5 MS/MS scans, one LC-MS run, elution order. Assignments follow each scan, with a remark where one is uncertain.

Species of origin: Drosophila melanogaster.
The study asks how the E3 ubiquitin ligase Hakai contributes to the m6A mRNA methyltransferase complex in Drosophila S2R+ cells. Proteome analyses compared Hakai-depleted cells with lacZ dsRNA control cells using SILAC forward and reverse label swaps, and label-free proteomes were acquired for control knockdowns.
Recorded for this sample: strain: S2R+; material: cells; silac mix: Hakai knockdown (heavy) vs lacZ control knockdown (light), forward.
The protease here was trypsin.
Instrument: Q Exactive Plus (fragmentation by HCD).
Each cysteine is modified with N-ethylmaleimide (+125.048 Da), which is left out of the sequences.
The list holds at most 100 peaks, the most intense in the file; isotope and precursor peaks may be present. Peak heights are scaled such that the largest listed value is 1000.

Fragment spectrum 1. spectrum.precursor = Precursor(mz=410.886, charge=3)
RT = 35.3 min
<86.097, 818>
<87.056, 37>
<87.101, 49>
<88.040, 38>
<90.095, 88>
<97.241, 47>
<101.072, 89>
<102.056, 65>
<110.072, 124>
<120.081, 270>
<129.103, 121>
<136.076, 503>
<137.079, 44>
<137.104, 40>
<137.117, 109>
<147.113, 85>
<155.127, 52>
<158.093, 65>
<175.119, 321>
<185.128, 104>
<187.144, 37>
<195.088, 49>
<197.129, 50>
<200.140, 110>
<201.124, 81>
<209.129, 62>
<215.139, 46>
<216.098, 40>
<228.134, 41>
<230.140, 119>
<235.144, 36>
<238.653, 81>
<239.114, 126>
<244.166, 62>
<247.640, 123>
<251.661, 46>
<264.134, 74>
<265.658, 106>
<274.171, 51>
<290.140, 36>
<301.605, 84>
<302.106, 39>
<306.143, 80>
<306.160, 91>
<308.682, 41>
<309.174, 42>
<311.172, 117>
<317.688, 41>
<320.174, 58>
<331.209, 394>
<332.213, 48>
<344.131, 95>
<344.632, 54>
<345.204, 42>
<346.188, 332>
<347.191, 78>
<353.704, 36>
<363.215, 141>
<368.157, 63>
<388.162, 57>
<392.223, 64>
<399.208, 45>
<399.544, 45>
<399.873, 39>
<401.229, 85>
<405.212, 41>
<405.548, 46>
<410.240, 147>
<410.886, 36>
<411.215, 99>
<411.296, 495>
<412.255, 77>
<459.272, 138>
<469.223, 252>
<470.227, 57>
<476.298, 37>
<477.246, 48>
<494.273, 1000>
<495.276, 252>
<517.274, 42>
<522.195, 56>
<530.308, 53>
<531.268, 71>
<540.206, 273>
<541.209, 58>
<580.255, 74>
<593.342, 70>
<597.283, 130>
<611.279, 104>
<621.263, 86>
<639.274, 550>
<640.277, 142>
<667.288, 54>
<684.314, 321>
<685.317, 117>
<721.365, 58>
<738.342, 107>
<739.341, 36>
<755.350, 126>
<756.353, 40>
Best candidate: not identified

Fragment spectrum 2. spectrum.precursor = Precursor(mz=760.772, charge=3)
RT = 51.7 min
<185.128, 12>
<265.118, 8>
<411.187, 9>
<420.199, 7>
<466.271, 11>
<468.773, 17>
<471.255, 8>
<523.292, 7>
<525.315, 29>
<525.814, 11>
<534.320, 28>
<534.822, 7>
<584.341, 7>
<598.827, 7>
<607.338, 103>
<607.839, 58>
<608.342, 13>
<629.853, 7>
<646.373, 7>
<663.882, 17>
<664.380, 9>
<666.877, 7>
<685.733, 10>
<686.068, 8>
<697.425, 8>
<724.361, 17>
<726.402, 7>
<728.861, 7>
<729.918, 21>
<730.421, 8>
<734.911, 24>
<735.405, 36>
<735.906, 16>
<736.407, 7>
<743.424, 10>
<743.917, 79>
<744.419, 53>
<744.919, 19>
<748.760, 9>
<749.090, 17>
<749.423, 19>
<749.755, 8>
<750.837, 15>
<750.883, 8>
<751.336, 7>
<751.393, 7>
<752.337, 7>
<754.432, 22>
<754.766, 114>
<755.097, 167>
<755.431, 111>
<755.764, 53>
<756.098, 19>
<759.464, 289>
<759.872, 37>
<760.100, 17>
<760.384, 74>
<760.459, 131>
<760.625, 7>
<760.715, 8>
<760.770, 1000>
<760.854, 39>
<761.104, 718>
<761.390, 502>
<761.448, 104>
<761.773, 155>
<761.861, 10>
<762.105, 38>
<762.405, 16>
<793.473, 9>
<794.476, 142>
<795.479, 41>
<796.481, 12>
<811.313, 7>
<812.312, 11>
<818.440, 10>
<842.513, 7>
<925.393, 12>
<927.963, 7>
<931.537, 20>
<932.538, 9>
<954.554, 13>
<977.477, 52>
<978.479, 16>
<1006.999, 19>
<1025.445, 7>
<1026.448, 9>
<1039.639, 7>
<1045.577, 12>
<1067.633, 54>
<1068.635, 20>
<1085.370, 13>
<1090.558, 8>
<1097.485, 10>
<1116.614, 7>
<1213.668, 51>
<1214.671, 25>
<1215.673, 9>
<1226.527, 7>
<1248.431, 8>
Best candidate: QPR(+10.01)PVTEK(+8.01)LPANHPLLTGQR(+10.01) (99%)
What each peak is:
* 185.128 = y1
* 420.199 = internal PANH
* 466.271 = y8++
* 468.773 = b8-H2O++
* 471.255 = y4
* 523.292 = y9++
* 525.315 = b9-H2O++
* 525.814 = b9-H2O++ 13C
* 534.320 = b9++
* 534.822 = b9++ 13C
* 584.341 = y5
* 598.827 = y11-NH3++
* 607.338 = y11++
* 607.839 = y11++ 13C
* 608.342 = y11++ 13C2
* 663.882 = y12++
* 664.380 = y12++ 13C
* 666.877 = b12-NH3++
* 685.733 = y18+++
* 686.068 = y18+++ 13C
* 697.425 = y6
* 734.911 = b13-H2O++
* 735.405 = b13-NH3++
* 735.906 = b13-NH3++ 13C
* 736.407 = b13-NH3++ 13C2
* 743.917 = b13++
* 744.419 = b13++ 13C
* 744.919 = b13++ 13C2
* 754.766 = precursor-H2O+++
* 755.097 = precursor-H2O+++ 13C
* 755.431 = precursor-H2O+++ 13C2
* 755.764 = precursor-H2O+++ 13C3
* 760.770 = precursor+++
* 761.104 = precursor+++ 13C
* 794.476 = y7
* 795.479 = y7 13C
* 796.481 = y7 13C2
* 818.440 = b7
* 931.537 = y8
* 932.538 = y8 13C
* 954.554 = b8
* 1039.639 = a9
* 1045.577 = y9
* 1067.633 = b9
* 1068.635 = b9 13C
* 1116.614 = y10
* 1213.668 = y11
* 1214.671 = y11 13C
* 1215.673 = y11 13C2

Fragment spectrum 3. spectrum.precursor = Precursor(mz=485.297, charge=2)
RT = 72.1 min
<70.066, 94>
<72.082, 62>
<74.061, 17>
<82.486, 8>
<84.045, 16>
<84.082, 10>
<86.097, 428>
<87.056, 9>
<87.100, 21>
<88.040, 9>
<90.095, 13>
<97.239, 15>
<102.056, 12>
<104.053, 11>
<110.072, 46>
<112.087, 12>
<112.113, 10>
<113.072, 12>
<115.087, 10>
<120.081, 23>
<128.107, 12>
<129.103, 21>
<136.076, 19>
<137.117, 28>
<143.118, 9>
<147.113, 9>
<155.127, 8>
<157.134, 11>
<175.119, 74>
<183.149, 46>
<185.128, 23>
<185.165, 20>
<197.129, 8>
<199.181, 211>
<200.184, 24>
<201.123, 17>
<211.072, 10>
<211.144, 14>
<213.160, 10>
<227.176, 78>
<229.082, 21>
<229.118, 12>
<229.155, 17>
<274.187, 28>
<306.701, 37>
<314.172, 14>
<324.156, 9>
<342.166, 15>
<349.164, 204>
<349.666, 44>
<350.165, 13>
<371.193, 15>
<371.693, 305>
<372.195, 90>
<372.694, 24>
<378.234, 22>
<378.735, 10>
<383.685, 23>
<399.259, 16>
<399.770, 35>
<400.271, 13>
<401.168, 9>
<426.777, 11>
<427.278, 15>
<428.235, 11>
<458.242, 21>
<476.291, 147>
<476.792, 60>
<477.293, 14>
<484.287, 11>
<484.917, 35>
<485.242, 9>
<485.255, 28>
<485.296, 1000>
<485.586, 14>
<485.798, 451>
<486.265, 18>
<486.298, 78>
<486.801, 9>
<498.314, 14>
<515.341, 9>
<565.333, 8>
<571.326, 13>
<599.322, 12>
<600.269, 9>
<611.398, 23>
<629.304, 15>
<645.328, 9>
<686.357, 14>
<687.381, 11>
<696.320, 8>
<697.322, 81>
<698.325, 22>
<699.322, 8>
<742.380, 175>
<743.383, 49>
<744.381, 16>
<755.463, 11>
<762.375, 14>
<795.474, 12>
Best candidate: (+42.01)-EGILALRR (40%)
What each peak is:
* 84.045 = imm E-H2O
* 86.097 = imm L/I
* 87.100 = imm L/I 13C
* 102.056 = imm E
* 112.087 = imm R-NH3
* 175.119 = y1
* 211.072 = b2-H2O
* 229.082 = b2
* 314.172 = a3
* 324.156 = b3-H2O
* 342.166 = b3
* 399.770 = y7++
* 400.271 = y7++ 13C
* 427.278 = y3-NH3
* 476.291 = precursor-H2O++
* 476.792 = precursor-H2O++ 13C
* 477.293 = precursor-H2O++ 13C2
* 485.296 = precursor++
* 485.798 = precursor++ 13C
* 486.298 = precursor++ 13C2
* 486.801 = precursor++ 13C3
* 498.314 = y4-NH3
* 515.341 = y4
* 611.398 = y5-NH3
* 795.474 = b7

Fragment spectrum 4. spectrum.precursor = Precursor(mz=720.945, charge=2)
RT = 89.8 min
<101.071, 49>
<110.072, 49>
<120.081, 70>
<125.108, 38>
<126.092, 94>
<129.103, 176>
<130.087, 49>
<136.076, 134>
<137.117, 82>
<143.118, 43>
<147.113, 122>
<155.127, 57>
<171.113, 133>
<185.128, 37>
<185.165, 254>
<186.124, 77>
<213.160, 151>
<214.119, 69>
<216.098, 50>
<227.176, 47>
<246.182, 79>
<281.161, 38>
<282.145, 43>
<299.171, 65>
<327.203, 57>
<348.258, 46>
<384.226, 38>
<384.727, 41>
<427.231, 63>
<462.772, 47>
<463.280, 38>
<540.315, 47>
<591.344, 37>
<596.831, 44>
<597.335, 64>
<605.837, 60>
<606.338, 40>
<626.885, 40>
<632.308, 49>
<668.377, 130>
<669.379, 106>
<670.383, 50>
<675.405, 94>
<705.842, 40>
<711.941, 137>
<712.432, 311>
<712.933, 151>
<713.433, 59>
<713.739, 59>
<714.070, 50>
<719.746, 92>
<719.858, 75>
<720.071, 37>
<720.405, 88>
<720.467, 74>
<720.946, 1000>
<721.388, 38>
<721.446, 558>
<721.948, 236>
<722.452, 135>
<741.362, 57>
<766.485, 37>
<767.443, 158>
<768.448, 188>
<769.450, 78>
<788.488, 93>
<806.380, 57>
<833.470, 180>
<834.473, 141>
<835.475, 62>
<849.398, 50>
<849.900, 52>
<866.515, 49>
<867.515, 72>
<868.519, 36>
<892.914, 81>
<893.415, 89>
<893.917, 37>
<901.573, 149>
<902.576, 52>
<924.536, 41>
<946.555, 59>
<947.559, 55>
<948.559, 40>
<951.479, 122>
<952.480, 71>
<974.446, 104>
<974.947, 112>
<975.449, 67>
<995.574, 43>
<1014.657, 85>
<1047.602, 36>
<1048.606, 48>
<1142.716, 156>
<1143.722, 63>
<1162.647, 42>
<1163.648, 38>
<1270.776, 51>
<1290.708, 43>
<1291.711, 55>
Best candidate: (+42.01)-KQQILLSTQLVK (90%)
What each peak is:
* 101.071 = imm Q
* 129.103 = y1-H2O
* 130.087 = y1-NH3
* 143.118 = a1
* 147.113 = y1
* 171.113 = b1
* 246.182 = y2
* 281.161 = b2-H2O
* 282.145 = b2-NH3
* 299.171 = b2
* 427.231 = b3
* 540.315 = b4
* 626.885 = y11-H2O++
* 675.405 = y6
* 711.941 = precursor-H2O++
* 712.432 = precursor-NH3++
* 712.933 = precursor-NH3++ 13C
* 713.433 = precursor-NH3++ 13C2
* 720.946 = precursor++
* 721.446 = precursor++ 13C
* 721.948 = precursor++ 13C2
* 722.452 = precursor++ 13C3
* 766.485 = b6
* 788.488 = y7
* 901.573 = y8
* 902.576 = y8 13C
* 1014.657 = y9
* 1142.716 = y10
* 1143.722 = y10 13C
* 1270.776 = y11

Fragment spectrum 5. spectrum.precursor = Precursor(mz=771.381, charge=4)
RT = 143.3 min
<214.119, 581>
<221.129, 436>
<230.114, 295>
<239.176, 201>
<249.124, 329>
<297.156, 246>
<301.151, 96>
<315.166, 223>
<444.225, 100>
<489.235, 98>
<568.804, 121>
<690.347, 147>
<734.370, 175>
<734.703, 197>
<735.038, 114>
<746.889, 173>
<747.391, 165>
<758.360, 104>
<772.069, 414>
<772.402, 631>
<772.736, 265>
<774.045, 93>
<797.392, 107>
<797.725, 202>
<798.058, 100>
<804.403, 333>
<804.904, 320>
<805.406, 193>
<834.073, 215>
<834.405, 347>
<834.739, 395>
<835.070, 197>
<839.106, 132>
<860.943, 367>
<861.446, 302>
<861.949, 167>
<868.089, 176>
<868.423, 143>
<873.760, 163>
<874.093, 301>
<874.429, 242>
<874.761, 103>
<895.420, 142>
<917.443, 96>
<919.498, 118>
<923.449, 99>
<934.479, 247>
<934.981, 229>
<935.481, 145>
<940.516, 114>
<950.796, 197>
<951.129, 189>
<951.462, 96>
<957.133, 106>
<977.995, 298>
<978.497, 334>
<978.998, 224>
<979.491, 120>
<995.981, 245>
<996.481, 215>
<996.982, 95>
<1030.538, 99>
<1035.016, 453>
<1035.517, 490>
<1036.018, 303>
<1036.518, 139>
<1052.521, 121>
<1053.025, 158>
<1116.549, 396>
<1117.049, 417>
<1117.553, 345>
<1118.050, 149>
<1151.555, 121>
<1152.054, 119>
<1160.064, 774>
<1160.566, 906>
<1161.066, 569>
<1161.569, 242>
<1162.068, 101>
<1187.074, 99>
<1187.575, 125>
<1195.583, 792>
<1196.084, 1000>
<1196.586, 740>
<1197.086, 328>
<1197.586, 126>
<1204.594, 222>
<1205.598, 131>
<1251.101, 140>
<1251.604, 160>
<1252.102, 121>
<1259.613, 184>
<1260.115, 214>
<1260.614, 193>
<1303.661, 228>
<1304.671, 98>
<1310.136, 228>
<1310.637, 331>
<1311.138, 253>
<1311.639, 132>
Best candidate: NVTFTQASYNSFIDLQDKLHQNICR picked at isotope +2 (99%)
What each peak is:
* 214.119 = b2
* 221.129 = internal TF-CO
* 230.114 = internal TQ
* 249.124 = internal TF
* 297.156 = b3-H2O
* 301.151 = internal TQA
* 315.166 = b3
* 444.225 = b4-H2O
* 568.804 = y8++
* 690.347 = y10++
* 746.889 = y11++
* 747.391 = y11++ 13C
* 758.360 = y5
* 797.392 = y19+++
* 797.725 = y19+++ 13C
* 798.058 = y19+++ 13C2
* 804.403 = y12++
* 804.904 = y12++ 13C
* 805.406 = y12++ 13C2
* 860.943 = y13++
* 861.446 = y13++ 13C
* 861.949 = y13++ 13C2
* 873.760 = y21+++
* 874.093 = y21+++ 13C
* 874.429 = y21+++ 13C2
* 874.761 = y21+++ 13C3
* 895.420 = y6
* 934.479 = y14++
* 934.981 = y14++ 13C
* 935.481 = y14++ 13C2
* 977.995 = y15++
* 978.497 = y15++ 13C
* 978.998 = y15++ 13C2
* 979.491 = y15++ 13C3
* 1035.016 = y16++
* 1035.517 = y16++ 13C
* 1036.018 = y16++ 13C2
* 1036.518 = y16++ 13C3
* 1116.549 = y17++
* 1117.049 = y17++ 13C
* 1117.553 = y17++ 13C2
* 1118.050 = y17++ 13C3
* 1151.555 = y18-NH3++
* 1152.054 = y18-NH3++ 13C
* 1160.064 = y18++
* 1160.566 = y18++ 13C
* 1161.066 = y18++ 13C2
* 1161.569 = y18++ 13C3
* 1187.074 = y19-NH3++
* 1187.575 = y19-NH3++ 13C
* 1195.583 = y19++
* 1196.084 = y19++ 13C
* 1196.586 = y19++ 13C2
* 1197.086 = y19++ 13C3
* 1251.101 = y20-NH3++
* 1251.604 = y20-NH3++ 13C
* 1252.102 = y20-NH3++ 13C2
* 1259.613 = y20++
* 1260.115 = y20++ 13C
* 1260.614 = y20++ 13C2
* 1310.136 = y21++
* 1310.637 = y21++ 13C
* 1311.138 = y21++ 13C2
* 1311.639 = y21++ 13C3